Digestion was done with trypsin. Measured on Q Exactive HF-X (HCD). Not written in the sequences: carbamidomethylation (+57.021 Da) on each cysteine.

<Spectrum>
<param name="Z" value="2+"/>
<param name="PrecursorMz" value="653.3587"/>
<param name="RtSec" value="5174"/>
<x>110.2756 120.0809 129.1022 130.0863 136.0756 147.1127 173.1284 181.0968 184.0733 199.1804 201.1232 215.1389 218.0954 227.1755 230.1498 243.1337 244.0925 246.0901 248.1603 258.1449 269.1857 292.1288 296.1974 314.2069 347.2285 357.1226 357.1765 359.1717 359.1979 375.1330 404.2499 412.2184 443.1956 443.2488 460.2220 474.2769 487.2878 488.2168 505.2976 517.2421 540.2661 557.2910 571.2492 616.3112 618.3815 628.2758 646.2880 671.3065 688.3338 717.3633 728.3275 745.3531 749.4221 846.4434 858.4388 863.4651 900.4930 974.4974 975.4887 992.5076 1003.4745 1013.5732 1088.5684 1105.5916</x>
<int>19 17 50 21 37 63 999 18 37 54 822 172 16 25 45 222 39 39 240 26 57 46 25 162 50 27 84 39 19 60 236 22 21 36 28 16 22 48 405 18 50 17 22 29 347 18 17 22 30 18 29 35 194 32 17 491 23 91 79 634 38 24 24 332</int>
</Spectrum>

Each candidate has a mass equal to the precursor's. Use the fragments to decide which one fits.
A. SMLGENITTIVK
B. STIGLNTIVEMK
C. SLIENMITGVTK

Choice C, SLIENMITGVTK.

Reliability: 0.99
Assignments: y1-H2O (129.1022); y1-NH3 (130.0863); y1 (147.1127); a2 (173.1284); internal LI-CO (199.1804); b2 (201.1232); internal IT (215.1389); internal NM-CO (218.0954); internal LI (227.1755); y2-H2O (230.1498); internal IE (243.1337); internal EN (244.0925); internal NM (246.0901); y2 (248.1603); internal TGV (258.1449); b3-H2O (296.1974); b3 (314.2069); y3 (347.2285); internal ENM-H2O (357.1226); internal IEN (357.1765); internal NMI (359.1717); internal ENM (375.1330); y4 (404.2499); b4 (443.2488); internal NMIT (460.2220); y5-H2O (487.2878); internal IENM (488.2168); y5 (505.2976); b5-NH3 (540.2661); b5 (557.2910); y6 (618.3815); b6-NH3 (671.3065); b6 (688.3338); y7 (749.4221); y8-NH3 (846.4434); y8 (863.4651); y9-H2O (974.4974); y9-NH3 (975.4887); y9 (992.5076); y10-NH3 (1088.5684); y10 (1105.5916)